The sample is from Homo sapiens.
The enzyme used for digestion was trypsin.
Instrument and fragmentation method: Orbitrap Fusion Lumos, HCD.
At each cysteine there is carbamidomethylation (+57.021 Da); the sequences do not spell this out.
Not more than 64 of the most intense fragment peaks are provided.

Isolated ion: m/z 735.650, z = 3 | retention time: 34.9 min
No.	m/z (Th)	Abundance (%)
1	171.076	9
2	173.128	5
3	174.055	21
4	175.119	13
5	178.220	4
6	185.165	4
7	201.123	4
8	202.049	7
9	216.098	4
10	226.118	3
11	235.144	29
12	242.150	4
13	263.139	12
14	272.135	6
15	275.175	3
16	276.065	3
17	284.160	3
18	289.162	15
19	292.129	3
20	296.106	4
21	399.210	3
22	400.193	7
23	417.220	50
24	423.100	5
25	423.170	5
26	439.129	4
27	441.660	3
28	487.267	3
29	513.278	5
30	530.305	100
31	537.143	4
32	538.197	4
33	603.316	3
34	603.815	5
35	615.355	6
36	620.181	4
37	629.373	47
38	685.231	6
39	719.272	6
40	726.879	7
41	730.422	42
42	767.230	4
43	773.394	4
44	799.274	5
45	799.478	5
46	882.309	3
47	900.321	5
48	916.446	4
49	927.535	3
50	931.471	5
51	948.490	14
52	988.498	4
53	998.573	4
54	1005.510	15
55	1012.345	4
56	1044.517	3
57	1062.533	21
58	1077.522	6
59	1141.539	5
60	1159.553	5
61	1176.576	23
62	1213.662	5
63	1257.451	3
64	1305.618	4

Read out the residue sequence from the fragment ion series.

For precursor m/z 735.650 and charge 3+: neutral mass 2203.928 Da.

y series, reading in from the C-terminus, initial value water plus a proton (19.018):
y1 175.119: +156.101 = R
y2 289.162: +114.043 = N
y3 417.220: +128.058 = Q
y4 530.305: +113.085 = L/I
y5 629.373: +99.068 = V
y6 730.422: +101.049 = T
y(n) 948.490: +218.068 = a gap, perhaps A + M(+15.99), or M + S
y(n) 1005.510: +57.020 = G
y(n) 1062.533: +57.023 = G
y(n) 1176.576: +114.043 = N
y(n) 1305.618: +129.042 = E
The last y ion falls 899.32 short of MH+, which corresponds to a stretch of undetermined residues

From a start of one proton (1.007), the b ions read from the N-terminal end:
b2 263.139: +262.132 = a gap, perhaps V + Y
b3 423.170: +160.031 = C(+57.02)
b4 538.197: +115.027 = D
b5 685.231: +147.034 = M(+15.99)
b6 799.274: +114.043 = N
b7 900.321: +101.047 = T
b(n) 1257.451: +357.130 = a stretch of undetermined residues

These steps get as far as (262.132 Da)CDM[Oxidation]NTENGG(218.068 Da)TVLQNR, leaving the gaps open. Each L may be isoleucine.

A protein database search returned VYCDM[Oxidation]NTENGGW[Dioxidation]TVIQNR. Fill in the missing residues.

VY accounts for the 262.132 gap (calc. 262.132).
W[Dioxidation] accounts for the 218.068 gap (calc. 218.069).
Whole peptide: calculated 2203.926 Da, measured 2203.928.

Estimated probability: 90%
Labelled peaks:
y1: 175.119
y2: 289.162
y3: 417.220
y4: 530.305
y5: 629.373
y6: 730.422
y7: 948.490
y8: 1005.510
y9: 1062.533
y10: 1176.576
y11: 1305.618
b2: 263.139
b3: 423.170
b4: 538.197
b5: 685.231
b6: 799.274
b7: 900.321
b11: 1257.451
y2-NH3: 272.135
y3-H2O: 399.210
y3-NH3: 400.193
y4-NH3: 513.278
y7-NH3: 931.471
y9-H2O: 1044.517
y10-NH3: 1159.553
b7-H2O: 882.309
b8-NH3: 1012.345
a2: 235.144
TV-CO internal: 173.128
TV internal: 201.123
NT internal: 216.098
IQ internal: 242.150
CD internal: 276.065
CDM[Oxidation] internal: 423.100
YCD internal: 439.129
CDM[Oxidation]N internal: 537.143